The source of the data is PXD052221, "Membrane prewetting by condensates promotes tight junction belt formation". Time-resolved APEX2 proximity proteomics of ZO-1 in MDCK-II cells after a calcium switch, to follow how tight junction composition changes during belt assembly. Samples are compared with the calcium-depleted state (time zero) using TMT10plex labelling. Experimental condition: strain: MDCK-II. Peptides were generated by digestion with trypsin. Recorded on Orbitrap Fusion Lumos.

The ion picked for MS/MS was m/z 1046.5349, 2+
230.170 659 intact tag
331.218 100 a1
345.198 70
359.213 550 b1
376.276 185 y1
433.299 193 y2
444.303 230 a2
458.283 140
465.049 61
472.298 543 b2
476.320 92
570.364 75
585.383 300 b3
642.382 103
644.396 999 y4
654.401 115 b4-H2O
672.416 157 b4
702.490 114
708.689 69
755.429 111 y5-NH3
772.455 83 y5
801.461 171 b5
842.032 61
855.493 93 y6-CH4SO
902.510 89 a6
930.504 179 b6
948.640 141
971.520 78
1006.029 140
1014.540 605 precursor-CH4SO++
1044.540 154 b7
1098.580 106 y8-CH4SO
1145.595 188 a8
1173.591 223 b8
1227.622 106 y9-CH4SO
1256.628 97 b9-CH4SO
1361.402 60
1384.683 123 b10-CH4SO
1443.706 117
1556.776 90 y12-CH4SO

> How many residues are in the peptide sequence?
Its length is 14 residues.

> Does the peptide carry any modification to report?
Yes (a TMT 6/10/11-plex tag on the N-terminus, oxidation on M9 and a TMT 6/10/11-plex tag on K14).

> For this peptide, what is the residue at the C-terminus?
It is lysine (K).

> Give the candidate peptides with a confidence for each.
(tmt)-EILSEENEM(ox)QPNGK(tmt)
Confidence: 0.99

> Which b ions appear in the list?
b1, b2, b3, b4, b5, b6, b7 and b8.

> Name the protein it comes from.
long-chain-fatty-acid--CoA ligase (ACSL4, A0A8C0SHY1), residues 182 to 195 (other genes whose proteins hold it: 3).